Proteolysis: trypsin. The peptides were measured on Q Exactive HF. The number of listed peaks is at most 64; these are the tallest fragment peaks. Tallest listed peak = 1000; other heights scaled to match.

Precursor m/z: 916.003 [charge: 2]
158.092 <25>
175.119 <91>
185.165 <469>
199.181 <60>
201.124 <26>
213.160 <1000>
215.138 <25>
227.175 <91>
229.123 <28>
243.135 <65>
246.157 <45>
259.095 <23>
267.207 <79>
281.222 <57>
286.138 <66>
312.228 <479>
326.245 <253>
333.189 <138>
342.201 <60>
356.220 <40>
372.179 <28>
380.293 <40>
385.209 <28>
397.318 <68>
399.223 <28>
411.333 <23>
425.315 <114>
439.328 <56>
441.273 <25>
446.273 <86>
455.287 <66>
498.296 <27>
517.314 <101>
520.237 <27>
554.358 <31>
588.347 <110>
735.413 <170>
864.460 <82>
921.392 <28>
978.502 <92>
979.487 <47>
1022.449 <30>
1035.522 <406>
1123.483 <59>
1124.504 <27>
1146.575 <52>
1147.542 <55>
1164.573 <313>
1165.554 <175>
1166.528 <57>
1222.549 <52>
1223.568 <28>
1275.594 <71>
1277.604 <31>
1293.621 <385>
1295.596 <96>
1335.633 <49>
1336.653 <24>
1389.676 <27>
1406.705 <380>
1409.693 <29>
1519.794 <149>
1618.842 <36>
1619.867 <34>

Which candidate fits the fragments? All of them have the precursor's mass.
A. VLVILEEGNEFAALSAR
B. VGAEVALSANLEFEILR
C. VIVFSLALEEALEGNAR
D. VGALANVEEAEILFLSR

The answer is A.

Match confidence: 0.99
Peak annotations: 158.092 [y1-NH3], 175.119 [y1], 185.165 [a2], 199.181 [IL-CO internal], 201.124 [LS internal], 213.160 [b2], 215.138 [LE-CO internal], 227.175 [IL internal], 243.135 [LE internal], 246.157 [y2], 259.095 [EE internal], 312.228 [b3], 326.245 [LVI internal], 333.189 [y3], 356.220 [ILE internal], 372.179 [LEE internal], 397.318 [a4], 425.315 [b4], 439.328 [LVIL internal], 446.273 [y4], 455.287 [VILE internal], 517.314 [y5], 588.347 [y6], 735.413 [y7], 864.460 [y8], 978.502 [y9], 1035.522 [y10], 1147.542 [y11-NH3], 1164.573 [y11], 1275.594 [y12-H2O], 1293.621 [y12], 1389.676 [y13-NH3], 1406.705 [y13], 1519.794 [y14], 1618.842 [y15]
Likely also present: GLDIVIVTTANTDEESR [z=2] - 399.223 [b4], 498.296 [b5], 520.237 [y4], 921.392 [y8], 1123.483 [y10], 1222.549 [y11], 1335.633 [y12]